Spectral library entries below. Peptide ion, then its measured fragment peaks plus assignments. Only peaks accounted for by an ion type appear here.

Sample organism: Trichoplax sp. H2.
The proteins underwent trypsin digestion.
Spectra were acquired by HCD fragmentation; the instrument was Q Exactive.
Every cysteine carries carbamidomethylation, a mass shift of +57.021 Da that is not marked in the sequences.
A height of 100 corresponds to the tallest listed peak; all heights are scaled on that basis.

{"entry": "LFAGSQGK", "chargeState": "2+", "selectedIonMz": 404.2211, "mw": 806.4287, "ions": [[60.045, 12, "immonium S"], [84.045, 11, "immonium Q-NH3"], [84.081, 19, "immonium K-NH3"], [86.097, 100, "immonium L/I"], [101.071, 3, "immonium Q"], [120.081, 11, "immonium F"], [129.102, 20, "y1-H2O"], [130.086, 3, "y1-NH3"], [147.113, 12, "y1"], [204.134, 7, "y2"], [261.155, 3, "b2"], [332.191, 3, "b3"], [419.224, 9, "y4"]]}
ID confidence: fairly confident